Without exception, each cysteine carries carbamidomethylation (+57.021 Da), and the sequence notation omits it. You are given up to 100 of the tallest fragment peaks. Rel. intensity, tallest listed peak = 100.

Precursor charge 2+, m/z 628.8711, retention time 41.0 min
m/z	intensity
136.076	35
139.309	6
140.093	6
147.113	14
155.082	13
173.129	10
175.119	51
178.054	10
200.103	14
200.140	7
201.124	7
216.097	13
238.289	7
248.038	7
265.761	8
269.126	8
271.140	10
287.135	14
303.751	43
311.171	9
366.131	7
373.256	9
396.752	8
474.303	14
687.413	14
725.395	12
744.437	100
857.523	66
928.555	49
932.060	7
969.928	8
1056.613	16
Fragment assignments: 175.119 [y1 +R]; 373.256 [y3 +VV]; 474.303 [y4 +T]; 687.413 [y6 +NV]; 744.437 [y7 +G]; 857.523 [y8 +L]; 928.555 [y9 +A]; 1056.613 [y10 +Q]; 201.124 [b2 +LS]; 311.171 [b3-H2O]; 173.129 [a2]; 200.103 [int QA]; 216.097 [int SQ]; 269.126 [int SQA-H2O]; 271.140 [int GNV]; 287.135 [int SQA]
Suggested sequence: LSQALGNVTVVR, 99%
Elemental formula: C54H97N17O17
Precursor mass error: +2.2 ppm
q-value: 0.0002
From protein: ATP-dependent (S)-NAD(P)H-hydrate dehydratase (NAXD, A0A9L0TIJ1)
Residues: 258-269
Species: Equus caballus
Precursor neutral mass: 1255.728 Da
Stretches of unproven order: L1-S2, N7-V8

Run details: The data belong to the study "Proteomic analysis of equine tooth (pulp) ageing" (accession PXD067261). The material is from Equus caballus. Digested with trypsin. Mass spectrometer: Q Exactive HF.